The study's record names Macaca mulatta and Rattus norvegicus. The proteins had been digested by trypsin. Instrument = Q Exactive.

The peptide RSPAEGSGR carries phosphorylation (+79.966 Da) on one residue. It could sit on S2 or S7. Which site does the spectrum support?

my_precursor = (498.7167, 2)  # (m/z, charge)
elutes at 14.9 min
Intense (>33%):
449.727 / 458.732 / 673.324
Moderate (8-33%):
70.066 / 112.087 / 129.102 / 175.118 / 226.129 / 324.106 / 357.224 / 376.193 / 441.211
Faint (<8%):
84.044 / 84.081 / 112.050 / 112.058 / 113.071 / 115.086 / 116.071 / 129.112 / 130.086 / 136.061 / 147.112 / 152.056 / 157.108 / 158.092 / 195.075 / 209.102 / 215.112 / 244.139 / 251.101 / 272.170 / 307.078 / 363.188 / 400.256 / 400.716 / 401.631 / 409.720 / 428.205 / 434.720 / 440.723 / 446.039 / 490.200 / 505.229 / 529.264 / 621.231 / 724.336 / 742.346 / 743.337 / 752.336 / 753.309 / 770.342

Putting the modification on S2 matches b2 at 324.106, y4 at 376.193 and y7 at 673.324; putting it on S7 does not. The location is S2: RS[+79.9663]PAEGSGR.

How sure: secure, 99%
Matched peaks:
* 70.07 = immonium P
* 84.04 = immonium E-H2O
* 112.09 = immonium R-NH3
* 129.11 = a1
* 157.11 = y1-H2O
* 158.09 = y1-NH3
* 175.12 = y1
* 215.11 = y2-NH3
* 226.13 = b2-H3PO4
* 307.08 = b2-NH3
* 324.11 = b2
* 376.19 = y4
* 449.73 = parent-H3PO4 2+
* 490.20 = parent-NH3 2+
* 673.32 = y7
* 724.34 = b8-H3PO4
* 742.35 = y8-H3PO4